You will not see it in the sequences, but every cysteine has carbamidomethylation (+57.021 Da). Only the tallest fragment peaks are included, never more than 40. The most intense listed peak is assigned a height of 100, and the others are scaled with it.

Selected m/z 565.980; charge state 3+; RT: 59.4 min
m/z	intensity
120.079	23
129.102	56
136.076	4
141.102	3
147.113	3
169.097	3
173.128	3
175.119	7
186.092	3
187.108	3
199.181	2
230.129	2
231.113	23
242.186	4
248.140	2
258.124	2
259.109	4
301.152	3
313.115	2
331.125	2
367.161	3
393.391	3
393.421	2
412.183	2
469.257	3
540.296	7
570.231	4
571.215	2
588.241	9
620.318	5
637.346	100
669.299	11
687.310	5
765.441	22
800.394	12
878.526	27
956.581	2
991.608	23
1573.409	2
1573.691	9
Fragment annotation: 175.119 y1, 469.257 y3, 540.296 y4, 637.346 y5, 765.441 y6, 878.526 y7, 991.608 y8, 620.318 y5-NH3, 258.124 b2-H2O, 259.109 b2-NH3, 588.241 b5-H2O, 687.310 b6-H2O, 800.394 b7-H2O, 248.140 a2, 141.102 internal PA-CO, 169.097 internal PA, 187.108 internal SV, 242.186 internal LK, 301.152 internal NSV, 313.115 internal ENS-H2O, 331.125 internal ENS, 120.079 F immonium
Leading candidate: QFENSVLLKPAFFR
Est. probability: 0.99
Other contenders: n/a
Modified residues: none; Molecular formula: C81H122N20O20; Bonds covered: 7 of 13; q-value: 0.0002; Protein match: TGc domain-containing protein (A0A5K4F232); Location: 380-393; Measured neutral mass: 1694.918 Da

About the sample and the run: The sample was taken from Schistosoma mansoni. Conditions of this sample: material: esophageal fragment; time: adult, 45 days after mouse infection. Protease for the digest: trypsin.